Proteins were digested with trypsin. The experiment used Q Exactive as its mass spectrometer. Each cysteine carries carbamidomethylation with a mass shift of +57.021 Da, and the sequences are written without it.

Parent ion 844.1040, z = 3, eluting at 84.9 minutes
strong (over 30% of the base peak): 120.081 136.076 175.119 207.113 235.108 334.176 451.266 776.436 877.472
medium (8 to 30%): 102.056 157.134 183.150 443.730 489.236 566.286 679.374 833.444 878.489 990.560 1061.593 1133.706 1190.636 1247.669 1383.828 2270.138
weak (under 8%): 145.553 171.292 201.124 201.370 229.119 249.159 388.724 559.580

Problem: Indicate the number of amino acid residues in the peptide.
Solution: 22 amino acid residues.

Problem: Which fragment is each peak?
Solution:
y6	776.436
b2	235.108
y3	451.266
a2	207.113
imm. Y	136.076
imm. F	120.081
y7	877.472
y1	175.119
b3	334.176
y9	1061.593
y8	990.560
imm. E	102.056
y4	566.286
PIDY internal	489.236
y5	679.374
y10	1190.636
EV internal	229.119
y6^2+	388.724
EV-CO internal	201.124

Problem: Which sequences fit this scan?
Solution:
- AYVFIANGFEEVEAITPIDYLR	99%

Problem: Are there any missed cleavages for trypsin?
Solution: Count: 0.

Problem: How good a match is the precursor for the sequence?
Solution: The mass error is +4.4 ppm, as the calculated m/z is 844.1003.